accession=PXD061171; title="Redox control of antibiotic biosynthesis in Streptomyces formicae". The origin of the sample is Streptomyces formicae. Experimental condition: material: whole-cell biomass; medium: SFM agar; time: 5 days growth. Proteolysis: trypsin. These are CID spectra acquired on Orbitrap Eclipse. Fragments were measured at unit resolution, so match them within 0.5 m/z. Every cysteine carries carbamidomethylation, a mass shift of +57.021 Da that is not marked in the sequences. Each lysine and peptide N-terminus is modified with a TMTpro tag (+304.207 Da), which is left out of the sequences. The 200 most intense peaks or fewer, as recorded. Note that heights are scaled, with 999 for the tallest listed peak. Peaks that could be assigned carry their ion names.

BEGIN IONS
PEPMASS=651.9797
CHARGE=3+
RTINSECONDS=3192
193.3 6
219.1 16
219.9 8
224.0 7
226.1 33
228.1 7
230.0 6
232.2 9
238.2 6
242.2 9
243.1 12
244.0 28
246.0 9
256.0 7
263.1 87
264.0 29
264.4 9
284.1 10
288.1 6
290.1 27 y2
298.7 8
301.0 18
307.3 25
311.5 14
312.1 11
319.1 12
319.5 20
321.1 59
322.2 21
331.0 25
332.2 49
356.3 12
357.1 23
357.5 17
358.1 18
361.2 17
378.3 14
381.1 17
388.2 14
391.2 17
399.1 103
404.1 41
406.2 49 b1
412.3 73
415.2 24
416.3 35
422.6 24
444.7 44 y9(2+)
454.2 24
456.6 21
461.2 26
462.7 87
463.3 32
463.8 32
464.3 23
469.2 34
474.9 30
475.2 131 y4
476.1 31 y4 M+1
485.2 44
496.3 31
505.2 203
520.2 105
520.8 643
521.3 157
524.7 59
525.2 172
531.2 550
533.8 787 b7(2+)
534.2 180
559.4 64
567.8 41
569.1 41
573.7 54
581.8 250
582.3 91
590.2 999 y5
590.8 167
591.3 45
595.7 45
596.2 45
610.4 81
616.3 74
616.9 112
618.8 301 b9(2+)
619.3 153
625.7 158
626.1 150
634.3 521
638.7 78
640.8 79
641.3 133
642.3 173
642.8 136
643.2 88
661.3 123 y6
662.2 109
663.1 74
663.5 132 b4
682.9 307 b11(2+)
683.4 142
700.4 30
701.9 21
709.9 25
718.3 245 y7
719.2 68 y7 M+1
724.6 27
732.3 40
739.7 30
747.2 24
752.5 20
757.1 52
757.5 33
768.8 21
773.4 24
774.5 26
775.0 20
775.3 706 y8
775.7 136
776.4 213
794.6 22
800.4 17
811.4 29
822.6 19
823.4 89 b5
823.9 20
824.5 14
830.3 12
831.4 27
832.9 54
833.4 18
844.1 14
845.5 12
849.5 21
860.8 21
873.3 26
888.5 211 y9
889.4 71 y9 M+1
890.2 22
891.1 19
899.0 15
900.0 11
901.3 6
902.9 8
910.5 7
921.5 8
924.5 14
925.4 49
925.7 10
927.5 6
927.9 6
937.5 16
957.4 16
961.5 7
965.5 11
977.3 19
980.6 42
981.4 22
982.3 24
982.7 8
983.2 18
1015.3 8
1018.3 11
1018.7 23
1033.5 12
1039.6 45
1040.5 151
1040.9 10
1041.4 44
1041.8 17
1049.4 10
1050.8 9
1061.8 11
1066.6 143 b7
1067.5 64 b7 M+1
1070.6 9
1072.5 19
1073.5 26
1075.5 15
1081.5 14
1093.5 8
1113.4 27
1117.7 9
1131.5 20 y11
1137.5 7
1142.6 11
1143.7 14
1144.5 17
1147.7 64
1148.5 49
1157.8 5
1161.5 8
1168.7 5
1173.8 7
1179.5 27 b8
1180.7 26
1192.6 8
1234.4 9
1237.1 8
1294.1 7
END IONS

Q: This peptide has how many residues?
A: A total of 16 residues.

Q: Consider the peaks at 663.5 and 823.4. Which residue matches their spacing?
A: Difference 159.9, in line with cysteine (C) with carbamidomethylation (residue mass 160.0).

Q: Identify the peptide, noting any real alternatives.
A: TSGLCNELGGADGQDR (prob. 0.99)